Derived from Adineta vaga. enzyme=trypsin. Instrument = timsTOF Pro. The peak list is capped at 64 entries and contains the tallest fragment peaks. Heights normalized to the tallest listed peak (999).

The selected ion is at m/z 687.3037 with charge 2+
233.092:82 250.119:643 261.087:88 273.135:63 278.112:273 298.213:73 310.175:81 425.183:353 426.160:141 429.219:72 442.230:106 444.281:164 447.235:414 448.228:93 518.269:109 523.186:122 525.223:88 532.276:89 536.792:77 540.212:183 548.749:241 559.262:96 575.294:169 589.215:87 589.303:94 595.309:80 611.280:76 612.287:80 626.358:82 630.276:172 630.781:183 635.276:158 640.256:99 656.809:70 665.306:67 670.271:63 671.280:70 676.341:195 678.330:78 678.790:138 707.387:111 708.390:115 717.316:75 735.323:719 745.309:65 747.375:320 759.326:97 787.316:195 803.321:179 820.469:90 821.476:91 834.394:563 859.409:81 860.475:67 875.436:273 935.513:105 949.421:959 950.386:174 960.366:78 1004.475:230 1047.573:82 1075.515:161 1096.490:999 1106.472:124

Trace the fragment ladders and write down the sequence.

The neutral mass calculated from the precursor m/z 687.3037 and charge 2+ is 1372.593 Da.

We read the y series from the C-terminus, starting from water plus a proton (19.018):
y2 310.175: +291.157 = a mass that would fit K + Y
y3 447.235: +137.060 = H
y4 575.294: +128.059 = Q
y5 735.323: +160.029 = C(+57.02)
y6 834.394: +99.071 = V
y7 949.421: +115.027 = D
y8 1096.490: +147.069 = F
Delta mass, final y ion to intact peptide (MH+): 277.11 = a mass that would fit N + Y

Reading from the N-terminal end, the b series starts at a proton (1.007):
b2 278.112: +277.105 = a mass that would fit N + Y
b3 425.183: +147.071 = F
b4 540.212: +115.029 = D

Combined: (277.105 Da)FDVC[Carbamidomethyl]QH(291.157 Da). These steps give only the mass of each gap.

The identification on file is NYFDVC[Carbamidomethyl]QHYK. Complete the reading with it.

The gap of 277.105 is NY, calculated 277.106.
The gap of 291.157 is YK, calculated 291.158.
The peptide's calculated mass is 1372.587 Da.

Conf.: almost certain, 99%
Assigned peaks: {"a2+": 250.12, "b2-NH3+": 261.09, "b2+": 278.11, "y2+": 310.18, "b3+": 425.18, "y3+": 447.24, "b4-NH3+": 523.19, "int(VC[Carbamidomethyl]QH)": 525.22, "b4+": 540.21, "y8++": 548.75, "y4+": 575.29, "int(C[Carbamidomethyl]QHY)": 589.22, "y9++": 630.28, "y9++ M+1": 630.78, "prec-NH3++": 678.79, "y5+": 735.32, "y6+": 834.39, "y7+": 949.42, "y8+": 1096.49}